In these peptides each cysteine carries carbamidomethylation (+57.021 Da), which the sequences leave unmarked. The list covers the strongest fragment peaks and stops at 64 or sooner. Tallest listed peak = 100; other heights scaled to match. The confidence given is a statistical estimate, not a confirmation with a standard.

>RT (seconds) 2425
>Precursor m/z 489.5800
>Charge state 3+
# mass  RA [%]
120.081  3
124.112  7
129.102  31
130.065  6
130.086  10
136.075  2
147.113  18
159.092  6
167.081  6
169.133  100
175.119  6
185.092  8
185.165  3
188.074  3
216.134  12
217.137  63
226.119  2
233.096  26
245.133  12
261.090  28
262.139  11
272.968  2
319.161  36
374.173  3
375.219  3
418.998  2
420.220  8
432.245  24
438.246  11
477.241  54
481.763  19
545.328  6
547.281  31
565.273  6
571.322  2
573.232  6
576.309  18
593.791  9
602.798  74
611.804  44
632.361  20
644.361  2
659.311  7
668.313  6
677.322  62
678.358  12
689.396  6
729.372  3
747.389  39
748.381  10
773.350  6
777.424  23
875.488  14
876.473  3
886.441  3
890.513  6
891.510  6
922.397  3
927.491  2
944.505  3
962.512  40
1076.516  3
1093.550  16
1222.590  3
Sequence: LMEMSKDSLLGDK, 0.99
Mods: none
Organism: Homo sapiens
Observed mass: 1465.718 Da
Stretches of unproven order: none
Fragment assignments: y1-18 at 129.10, y1-17 at 130.09, y1 at 147.11, int SK at 216.13, a2 at 217.14, int ME-28 at 233.10, b2 at 245.13, int ME at 261.09, y2 at 262.14, y3 at 319.16, b3 at 374.17, y4 at 432.25, y8^2+ at 438.25, y9^2+ at 481.76, y5 at 545.33, y10^2+ at 547.28, y11-18^2+ at 602.80, y11^2+ at 611.80, y6 at 632.36, y12-18^2+ at 668.31, y12^2+ at 677.32, y7-18 at 729.37, y7 at 747.39, y8 at 875.49, b8 at 922.40, y9-18 at 944.51, y9 at 962.51, y10-17 at 1076.52, y10 at 1093.55, y11 at 1222.59

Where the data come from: The analysed material came from Homo sapiens. The peptides result from digestion with trypsin. The experiment used HCD for fragmentation.